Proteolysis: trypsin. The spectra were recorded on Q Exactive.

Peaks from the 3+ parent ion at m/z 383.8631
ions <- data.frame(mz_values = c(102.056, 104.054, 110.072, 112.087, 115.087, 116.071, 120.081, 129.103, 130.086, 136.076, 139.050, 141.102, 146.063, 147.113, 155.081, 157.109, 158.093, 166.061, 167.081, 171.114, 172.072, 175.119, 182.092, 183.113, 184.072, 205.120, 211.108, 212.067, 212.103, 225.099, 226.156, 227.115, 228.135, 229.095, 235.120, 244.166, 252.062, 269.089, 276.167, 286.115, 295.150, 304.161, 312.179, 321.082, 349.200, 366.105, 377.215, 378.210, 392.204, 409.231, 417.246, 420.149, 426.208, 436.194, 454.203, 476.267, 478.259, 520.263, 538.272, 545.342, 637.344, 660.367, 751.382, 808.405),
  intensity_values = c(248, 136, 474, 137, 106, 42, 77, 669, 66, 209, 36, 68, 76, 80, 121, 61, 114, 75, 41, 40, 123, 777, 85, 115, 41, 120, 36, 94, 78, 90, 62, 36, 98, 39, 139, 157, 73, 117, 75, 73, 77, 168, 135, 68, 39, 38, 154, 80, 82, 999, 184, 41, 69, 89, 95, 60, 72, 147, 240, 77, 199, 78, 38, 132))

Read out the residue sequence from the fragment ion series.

With a charge of 3+, the precursor at m/z 383.8631 amounts to 1148.567 Da as a neutral molecule.

With water plus a proton (19.018) as the starting point, the y ladder from the C-terminus reads:
y1 175.119: +156.101 = R
y2 312.179: +137.060 = H
y3 409.231: +97.052 = P
y4 538.272: +129.041 = E
y5 637.344: +99.072 = V
y6 751.382: +114.038 = N
y7 808.405: +57.023 = G
Remaining mass between the last y ion and MH+: 341.17 = a gap of unknown composition

Result: <341.17>GNVEPHR, incomplete where a mass is shown.

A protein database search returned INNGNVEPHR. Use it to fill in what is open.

The gap of 341.17 is INN, calculated 341.170.
The peptide's calculated mass is 1148.569 Da.

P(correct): 0.99
Ions assigned: 102.056 -> immonium E, 110.072 -> immonium H, 112.087 -> immonium R-NH3, 157.109 -> y1-H2O+, 158.093 -> y1-NH3+, 172.072 -> int NG, 175.119 -> y1+, 205.120 -> y3++, 211.108 -> b2-NH3+, 228.135 -> b2+, 229.095 -> int NN, 235.120 -> int PH, 286.115 -> int NNG, 295.150 -> y2-NH3+, 312.179 -> y2+, 392.204 -> y3-NH3+, 409.231 -> y3+, 520.263 -> y4-H2O+, 538.272 -> y4+, 637.344 -> y5+, 751.382 -> y6+, 808.405 -> y7+